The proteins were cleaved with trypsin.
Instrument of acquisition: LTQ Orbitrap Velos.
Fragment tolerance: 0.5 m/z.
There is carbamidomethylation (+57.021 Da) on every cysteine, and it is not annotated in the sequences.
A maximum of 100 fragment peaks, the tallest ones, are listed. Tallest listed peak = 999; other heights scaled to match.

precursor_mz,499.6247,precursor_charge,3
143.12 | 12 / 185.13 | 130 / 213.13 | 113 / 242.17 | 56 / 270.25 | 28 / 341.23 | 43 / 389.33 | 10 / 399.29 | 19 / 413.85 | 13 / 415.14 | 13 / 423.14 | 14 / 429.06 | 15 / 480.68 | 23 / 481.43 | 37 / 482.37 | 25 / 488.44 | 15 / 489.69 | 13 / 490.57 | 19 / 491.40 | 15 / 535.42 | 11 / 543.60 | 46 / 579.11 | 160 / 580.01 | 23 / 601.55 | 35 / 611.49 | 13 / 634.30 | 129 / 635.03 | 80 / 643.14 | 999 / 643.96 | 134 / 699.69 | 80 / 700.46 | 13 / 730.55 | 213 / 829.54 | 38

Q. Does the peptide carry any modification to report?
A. None.

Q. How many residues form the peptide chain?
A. The peptide has 14 residues.

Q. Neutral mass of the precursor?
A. 1495.852 Da, obtained as 3 × (m/z − 1.00728).

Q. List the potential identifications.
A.
  VIQASVANLLHGFK | 99%

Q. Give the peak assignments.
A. 185.13 -> a2, 213.13 -> b2, 341.23 -> b3, 481.43 -> b5-H2O, 543.60 -> y10++, 579.11 -> y11++, 601.55 -> y5, 634.30 -> y12-H2O++ or y12-NH3++, 643.14 -> y12++, 699.69 -> y13++

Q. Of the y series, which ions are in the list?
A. y5, y10, y11, y12 and y13.

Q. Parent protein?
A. Flavonoid 3'-monooxygenase-like (POPTR_003G066800, A9PIE5, Populus trichocarpa), residues 453 to 466 (other genes whose proteins hold it: 2).

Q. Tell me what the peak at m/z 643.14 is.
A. At m/z 643.14: y12++, corresponding to the last 12 residues (QASVANLLHGFK), charge 2+.

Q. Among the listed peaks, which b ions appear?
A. b2 and b3.